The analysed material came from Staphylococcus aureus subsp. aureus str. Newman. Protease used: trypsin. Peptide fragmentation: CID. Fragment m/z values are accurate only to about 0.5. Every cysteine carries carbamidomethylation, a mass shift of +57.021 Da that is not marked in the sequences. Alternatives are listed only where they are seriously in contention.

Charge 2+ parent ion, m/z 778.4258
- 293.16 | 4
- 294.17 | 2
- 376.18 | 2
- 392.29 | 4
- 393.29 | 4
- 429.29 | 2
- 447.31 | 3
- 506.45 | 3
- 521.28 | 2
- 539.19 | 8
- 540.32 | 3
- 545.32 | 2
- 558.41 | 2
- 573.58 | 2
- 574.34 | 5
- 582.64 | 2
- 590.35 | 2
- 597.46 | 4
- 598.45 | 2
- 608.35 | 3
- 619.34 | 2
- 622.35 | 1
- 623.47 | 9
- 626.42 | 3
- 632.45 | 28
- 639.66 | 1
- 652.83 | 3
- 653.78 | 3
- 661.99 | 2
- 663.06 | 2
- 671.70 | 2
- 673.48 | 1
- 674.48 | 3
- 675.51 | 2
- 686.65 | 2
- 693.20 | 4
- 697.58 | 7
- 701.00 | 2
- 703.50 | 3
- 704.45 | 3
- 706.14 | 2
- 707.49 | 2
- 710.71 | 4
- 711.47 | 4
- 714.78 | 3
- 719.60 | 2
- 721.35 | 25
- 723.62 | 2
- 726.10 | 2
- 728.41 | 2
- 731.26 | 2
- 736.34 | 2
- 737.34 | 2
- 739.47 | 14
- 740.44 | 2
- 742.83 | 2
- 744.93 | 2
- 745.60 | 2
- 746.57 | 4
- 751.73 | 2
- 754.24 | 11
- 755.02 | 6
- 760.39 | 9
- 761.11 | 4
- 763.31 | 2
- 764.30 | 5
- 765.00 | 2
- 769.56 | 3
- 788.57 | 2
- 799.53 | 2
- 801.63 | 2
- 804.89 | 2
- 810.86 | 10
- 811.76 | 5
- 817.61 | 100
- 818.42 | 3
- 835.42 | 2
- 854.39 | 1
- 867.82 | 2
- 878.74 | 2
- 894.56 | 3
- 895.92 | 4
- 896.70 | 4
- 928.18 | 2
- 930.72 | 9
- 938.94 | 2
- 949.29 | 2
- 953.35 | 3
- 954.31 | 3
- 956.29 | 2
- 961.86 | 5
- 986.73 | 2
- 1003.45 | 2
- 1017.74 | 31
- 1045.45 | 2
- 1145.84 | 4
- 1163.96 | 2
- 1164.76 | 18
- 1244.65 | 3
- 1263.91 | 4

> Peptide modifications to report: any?
Yes, as follows: oxidation on M4.

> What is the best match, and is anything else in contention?
1. YEVM[Oxidation]SIPTLIVFK, probability 99%

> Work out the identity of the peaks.
m/z 393.29: y3
m/z 506.45: y4
m/z 817.61: y7
m/z 930.72: y8
m/z 1017.74: y9
m/z 1164.76: y10
m/z 1263.91: y11
m/z 632.45: y11^2
m/z 293.16: b2
m/z 392.29: b3
m/z 539.19: b4
m/z 626.42: b5
m/z 739.47: b6
m/z 703.50: y6-NH3
m/z 623.47: y11-H2O^2
m/z 608.35: b5-H2O
m/z 721.35: b6-H2O
m/z 1244.65: b11-H2O
m/z 711.47: a6
m/z 769.56: parent-H2O^2
m/z 540.32: b4 13C
m/z 740.44: b6 13C

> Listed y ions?
y3, y4, y7, y8, y9, y10 and y11.

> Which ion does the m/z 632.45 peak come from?
m/z: 632.45 | Ion: y11^2 | Description: the last 11 residues (VMSIPTLIVFK), charge 2+

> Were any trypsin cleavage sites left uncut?
Zero.

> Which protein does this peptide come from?
Thioredoxin (trxA, P0A0K6), residues 67 to 79 (shared; other genes: 1).